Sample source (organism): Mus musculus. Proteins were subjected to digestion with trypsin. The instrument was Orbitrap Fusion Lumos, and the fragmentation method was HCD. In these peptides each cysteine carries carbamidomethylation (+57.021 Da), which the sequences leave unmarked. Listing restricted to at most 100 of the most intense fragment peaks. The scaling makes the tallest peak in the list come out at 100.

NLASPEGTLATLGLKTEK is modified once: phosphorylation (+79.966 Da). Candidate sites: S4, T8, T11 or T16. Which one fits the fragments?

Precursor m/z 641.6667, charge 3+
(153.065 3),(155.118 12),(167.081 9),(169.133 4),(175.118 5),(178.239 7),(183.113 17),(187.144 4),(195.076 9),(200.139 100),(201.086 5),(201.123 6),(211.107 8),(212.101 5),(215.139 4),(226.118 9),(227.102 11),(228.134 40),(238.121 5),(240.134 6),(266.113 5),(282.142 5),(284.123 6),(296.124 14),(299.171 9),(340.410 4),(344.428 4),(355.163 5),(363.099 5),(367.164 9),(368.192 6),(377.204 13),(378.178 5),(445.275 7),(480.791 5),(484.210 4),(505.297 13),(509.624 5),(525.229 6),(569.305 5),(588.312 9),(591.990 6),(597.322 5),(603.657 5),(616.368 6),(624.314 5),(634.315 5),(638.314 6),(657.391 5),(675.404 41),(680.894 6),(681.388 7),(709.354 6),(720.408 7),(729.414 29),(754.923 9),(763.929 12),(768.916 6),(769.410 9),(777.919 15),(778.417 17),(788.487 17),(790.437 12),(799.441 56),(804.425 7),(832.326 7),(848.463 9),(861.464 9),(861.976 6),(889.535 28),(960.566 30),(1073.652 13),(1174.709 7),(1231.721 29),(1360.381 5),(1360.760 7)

The modification is placed on S4, which gives NLAS[Phospho]PEGTLATLGLKTEK. Localization to S4 is in line with y14++ at 729.414, y11 at 1174.709 and y12 at 1231.721; localization to T8 is not. The evidence from y14++ at 729.414, y9 at 960.566 and y12 at 1231.721 fits S4 and not T11. Fits S4, not T16: y6 at 675.404, y9 at 960.566 and y12 at 1231.721.

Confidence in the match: confident, 99%
Peaks accounted for: 187.144 [internal-TL-CO]; 200.139 [a2]; 211.107 [b2-NH3]; 215.139 [internal-TL]; 227.102 [internal-PE]; 228.134 [b2]; 266.113 [internal-PEG-H2O]; 282.142 [b3-NH3]; 284.123 [internal-PEG]; 299.171 [b3]; 368.192 [b4-H3PO4]; 377.204 [y3]; 445.275 [y8++]; 480.791 [y9++]; 505.297 [y4]; 616.368 [y12++]; 657.391 [y6-H2O]; 675.404 [y6]; 680.894 [y13++]; 720.408 [y14-H2O++]; 729.414 [y14++]; 763.929 [y15-H3PO4++]; 788.487 [y7]; 799.441 [y16-H3PO4++]; 832.326 [b8-H2O]; 889.535 [y8]; 960.566 [y9]; 1073.652 [y10]; 1174.709 [y11]; 1231.721 [y12]; 1360.760 [y13]